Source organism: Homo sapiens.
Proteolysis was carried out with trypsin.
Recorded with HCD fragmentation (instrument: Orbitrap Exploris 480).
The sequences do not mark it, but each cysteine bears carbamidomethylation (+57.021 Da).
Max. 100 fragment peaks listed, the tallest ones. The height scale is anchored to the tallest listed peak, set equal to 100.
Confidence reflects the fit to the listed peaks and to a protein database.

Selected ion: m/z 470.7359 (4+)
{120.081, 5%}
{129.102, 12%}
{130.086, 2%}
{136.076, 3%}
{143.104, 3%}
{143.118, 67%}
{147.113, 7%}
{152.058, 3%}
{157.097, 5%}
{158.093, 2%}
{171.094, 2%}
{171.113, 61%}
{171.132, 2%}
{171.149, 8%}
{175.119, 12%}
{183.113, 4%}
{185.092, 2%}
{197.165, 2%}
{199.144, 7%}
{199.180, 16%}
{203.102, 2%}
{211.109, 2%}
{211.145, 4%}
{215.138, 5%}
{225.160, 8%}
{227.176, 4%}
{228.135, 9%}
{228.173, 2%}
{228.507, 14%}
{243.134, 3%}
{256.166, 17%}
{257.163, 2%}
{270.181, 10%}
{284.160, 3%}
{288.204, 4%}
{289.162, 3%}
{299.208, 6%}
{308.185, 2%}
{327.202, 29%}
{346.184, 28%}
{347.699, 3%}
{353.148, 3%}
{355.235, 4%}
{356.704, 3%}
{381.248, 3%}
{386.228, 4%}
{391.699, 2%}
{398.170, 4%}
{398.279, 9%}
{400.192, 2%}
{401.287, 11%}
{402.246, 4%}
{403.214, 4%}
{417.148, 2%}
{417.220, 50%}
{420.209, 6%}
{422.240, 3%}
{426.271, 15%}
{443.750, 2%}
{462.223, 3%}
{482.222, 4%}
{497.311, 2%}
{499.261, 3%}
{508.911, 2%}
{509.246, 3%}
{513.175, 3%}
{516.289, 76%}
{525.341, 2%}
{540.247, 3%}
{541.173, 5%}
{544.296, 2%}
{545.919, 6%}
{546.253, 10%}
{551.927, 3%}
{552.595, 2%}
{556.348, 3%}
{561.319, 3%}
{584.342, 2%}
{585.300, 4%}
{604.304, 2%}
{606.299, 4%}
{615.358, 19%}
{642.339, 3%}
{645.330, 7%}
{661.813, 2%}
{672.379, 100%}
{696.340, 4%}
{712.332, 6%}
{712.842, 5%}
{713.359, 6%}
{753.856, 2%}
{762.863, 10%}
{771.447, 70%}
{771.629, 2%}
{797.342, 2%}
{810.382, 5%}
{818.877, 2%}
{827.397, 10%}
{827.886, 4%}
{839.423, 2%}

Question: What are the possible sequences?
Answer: {"LLETTDRPDGHQ[Deamidated]NNLR": "95%"}

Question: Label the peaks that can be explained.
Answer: 158.09: y1-NH3, 175.12: y1, 199.18: a2, 227.18: b2, 288.20: y2, 391.70: y6^2, 402.25: y3, 420.21: y7^2, 499.26: y4-NH3, 508.91: y13^3, 509.25: y13^3 M+1, 516.29: y4, 551.93: y14^3, 604.30: y10^2, 645.33: y5, 661.81: y11^2, 712.33: y12^2, 753.86: y13-H2O^2, 762.86: y13^2, 818.88: y14-NH3^2, 827.40: y14^2, 839.42: y7

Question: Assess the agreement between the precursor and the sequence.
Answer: Referenced to the computed m/z of 470.7369, the error is -2.1 ppm.

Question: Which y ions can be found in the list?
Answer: y1, y2, y3, y4, y5, y6, y7, y10, y11, y12, y13 and y14.

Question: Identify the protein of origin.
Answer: Importin subunit beta-1 (KPNB1, Q14974), residues 510 to 525.